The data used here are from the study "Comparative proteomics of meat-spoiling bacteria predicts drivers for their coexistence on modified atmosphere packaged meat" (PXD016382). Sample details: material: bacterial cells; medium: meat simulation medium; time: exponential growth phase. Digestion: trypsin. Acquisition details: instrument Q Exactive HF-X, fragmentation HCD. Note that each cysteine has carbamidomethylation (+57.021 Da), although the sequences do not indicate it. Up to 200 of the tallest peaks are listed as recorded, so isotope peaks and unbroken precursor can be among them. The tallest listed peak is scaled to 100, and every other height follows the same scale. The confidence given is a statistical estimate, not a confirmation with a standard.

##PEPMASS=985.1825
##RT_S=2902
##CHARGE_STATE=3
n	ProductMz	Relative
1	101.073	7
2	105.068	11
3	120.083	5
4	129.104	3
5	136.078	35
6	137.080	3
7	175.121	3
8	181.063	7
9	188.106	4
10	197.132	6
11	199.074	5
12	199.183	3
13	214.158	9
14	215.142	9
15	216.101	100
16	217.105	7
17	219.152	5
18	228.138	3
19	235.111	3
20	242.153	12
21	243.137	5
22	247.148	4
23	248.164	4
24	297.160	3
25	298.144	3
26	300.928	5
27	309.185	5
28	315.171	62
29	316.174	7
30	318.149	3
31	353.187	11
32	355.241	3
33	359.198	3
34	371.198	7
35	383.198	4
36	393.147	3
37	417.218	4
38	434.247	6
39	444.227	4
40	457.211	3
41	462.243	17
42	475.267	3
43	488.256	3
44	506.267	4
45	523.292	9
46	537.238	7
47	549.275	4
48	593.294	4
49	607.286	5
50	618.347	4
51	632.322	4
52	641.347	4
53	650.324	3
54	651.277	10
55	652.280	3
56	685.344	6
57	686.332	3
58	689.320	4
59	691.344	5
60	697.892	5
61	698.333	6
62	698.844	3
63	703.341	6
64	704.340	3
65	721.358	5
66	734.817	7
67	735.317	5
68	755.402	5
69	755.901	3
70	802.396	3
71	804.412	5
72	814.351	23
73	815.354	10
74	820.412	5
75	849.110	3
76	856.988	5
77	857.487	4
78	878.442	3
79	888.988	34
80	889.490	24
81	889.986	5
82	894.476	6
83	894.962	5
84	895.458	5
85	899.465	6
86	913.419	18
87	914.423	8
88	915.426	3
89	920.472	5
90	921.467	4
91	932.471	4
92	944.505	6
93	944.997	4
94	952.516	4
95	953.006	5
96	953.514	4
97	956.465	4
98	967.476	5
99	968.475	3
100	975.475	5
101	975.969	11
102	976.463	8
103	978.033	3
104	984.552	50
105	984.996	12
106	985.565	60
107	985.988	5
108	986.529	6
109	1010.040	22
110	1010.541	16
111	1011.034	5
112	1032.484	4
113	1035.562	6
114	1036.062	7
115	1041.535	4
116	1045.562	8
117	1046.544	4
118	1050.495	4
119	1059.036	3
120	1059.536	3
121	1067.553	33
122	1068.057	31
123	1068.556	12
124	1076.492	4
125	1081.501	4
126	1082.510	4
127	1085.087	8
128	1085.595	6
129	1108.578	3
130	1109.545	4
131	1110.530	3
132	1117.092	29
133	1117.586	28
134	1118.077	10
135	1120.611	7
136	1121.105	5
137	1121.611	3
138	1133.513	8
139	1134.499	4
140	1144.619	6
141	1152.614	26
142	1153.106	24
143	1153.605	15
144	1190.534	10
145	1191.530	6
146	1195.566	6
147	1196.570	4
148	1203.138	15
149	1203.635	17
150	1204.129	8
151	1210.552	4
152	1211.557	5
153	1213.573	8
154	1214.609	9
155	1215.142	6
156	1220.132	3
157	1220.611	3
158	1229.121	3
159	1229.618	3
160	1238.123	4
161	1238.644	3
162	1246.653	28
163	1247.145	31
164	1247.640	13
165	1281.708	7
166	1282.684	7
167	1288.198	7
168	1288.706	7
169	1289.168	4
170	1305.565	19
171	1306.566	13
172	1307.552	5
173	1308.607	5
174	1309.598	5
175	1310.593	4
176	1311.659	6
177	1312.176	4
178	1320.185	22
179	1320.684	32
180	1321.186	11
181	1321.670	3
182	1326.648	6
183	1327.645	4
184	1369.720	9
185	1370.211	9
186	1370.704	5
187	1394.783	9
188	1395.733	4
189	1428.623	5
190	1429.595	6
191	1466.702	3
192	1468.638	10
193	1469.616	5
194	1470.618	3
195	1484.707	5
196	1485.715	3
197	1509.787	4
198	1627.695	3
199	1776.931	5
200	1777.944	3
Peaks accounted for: 618.35 (y5); 804.41 (y7 +GE); 932.47 (y8 +Q); 1045.56 (y9 +L); 523.29 (y9(2+)); 1144.62 (y10 +V); 1281.71 (y11 +H); 641.35 (y11(2+)); 1394.78 (y12 +I); 697.89 (y12(2+)); 1509.79 (y13 +D); 755.40 (y13(2+)); 1776.93 (y16 +PAV); 888.99 (y16(2+)); 953.01 (y17(2+) +Q); 1010.04 (y18(2+) +N); 1067.55 (y19(2+) +D); 1117.09 (y20(2+) +V); 1152.61 (y21(2+) +A); 1203.14 (y22(2+) +T); 1320.19 (y24(2+) +FS); 1369.72 (y25(2+) +V); 216.10 (b2 +SQ); 315.17 (b3 +V); 462.24 (b4 +F); 549.28 (b5 +S); 650.32 (b6 +T); 721.36 (b7 +A); 1246.65 (b23(2+)); 129.10 (y1-H2O); 856.99 (y16-CH4SO(2+)); 944.51 (y17-NH3(2+)); 1059.04 (y19-NH3(2+)); 1085.09 (y20-CH4SO(2+)); 1108.58 (y20-NH3(2+)); 1120.61 (y21-CH4SO(2+)); 1311.66 (y24-NH3(2+)); 199.07 (b2-NH3); 297.16 (b3-H2O); 298.14 (b3-NH3); 444.23 (b4-H2O); 632.32 (b6-H2O); 703.34 (b7-H2O); 1032.48 (b10-NH3); 1238.12 (b23-NH3(2+)); 188.11 (a2); 434.25 (a4); 219.15 (internal-VF-CO); 228.14 (internal-QV); 235.11 (internal-FS); 247.15 (internal-VF); 359.20 (internal-STAV); 383.20 (internal-PAVD); 457.21 (internal-VDNQ); 101.07 (immonium Q); 120.08 (immonium F); 217.11 (b2 13C); 316.17 (b3 13C); 704.34 (b7-H2O 13C); 755.90 (y13(2+) 13C); 857.49 (y16-CH4SO(2+) 13C); 889.49 (y16(2+) 13C); 889.99 (y16(2+) 13C2); 953.51 (y17(2+) 13C); 1010.54 (y18(2+) 13C); 1011.03 (y18(2+) 13C2); 1059.54 (y19-NH3(2+) 13C); 1068.06 (y19(2+) 13C); 1068.56 (y19(2+) 13C2); 1085.60 (y20-CH4SO(2+) 13C); 1117.59 (y20(2+) 13C); 1121.11 (y21-CH4SO(2+) 13C); 1121.61 (y21-CH4SO(2+) 13C2); 1153.11 (y21(2+) 13C); 1153.61 (y21(2+) 13C2); 1203.64 (y22(2+) 13C); 1204.13 (y22(2+) 13C2); 1247.15 (b23(2+) 13C); 1247.64 (b23(2+) 13C2); 1320.68 (y24(2+) 13C); 1321.19 (y24(2+) 13C2); 1370.21 (y25(2+) 13C); 1370.70 (y25(2+) 13C2); 1777.94 (y16 13C)
Matches:
#1 SQVFSTAVDNQPAVDIHVLQGERPM[+15.9949]AK, 99%
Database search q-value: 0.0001 | Precursor neutral mass: 2952.526 Da | Order not shown by the fragments: S1-Q2, P12-V14, G21-E22, P24-K27
Likely also present: QILNASMENFETDTAQR, charge 2, m/z 984.47; its peaks: 175.12 (y1); 242.15 (b2); 355.24 (b3); 475.27 (y4); 691.34 (y6); 1081.50 (y9); 1210.55 (y10); 1428.62 (y12)